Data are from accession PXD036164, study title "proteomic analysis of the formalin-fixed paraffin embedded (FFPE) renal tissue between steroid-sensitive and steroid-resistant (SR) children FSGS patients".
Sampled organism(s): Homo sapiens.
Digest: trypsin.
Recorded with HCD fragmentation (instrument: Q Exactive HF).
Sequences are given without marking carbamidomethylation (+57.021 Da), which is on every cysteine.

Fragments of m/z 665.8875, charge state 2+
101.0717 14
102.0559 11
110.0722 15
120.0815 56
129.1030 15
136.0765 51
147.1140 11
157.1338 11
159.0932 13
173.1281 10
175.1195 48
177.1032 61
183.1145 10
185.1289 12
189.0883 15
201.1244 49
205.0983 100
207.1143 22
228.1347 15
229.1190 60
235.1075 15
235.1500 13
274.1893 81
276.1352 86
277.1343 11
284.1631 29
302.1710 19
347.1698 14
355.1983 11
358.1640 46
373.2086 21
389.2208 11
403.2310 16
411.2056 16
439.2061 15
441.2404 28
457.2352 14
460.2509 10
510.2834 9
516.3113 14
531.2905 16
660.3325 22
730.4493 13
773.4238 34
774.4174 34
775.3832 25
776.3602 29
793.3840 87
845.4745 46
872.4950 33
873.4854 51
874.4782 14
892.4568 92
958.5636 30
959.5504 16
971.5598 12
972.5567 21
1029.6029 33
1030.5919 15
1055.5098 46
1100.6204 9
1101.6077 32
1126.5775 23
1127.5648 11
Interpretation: unknown
Observed mass: 1329.760 Da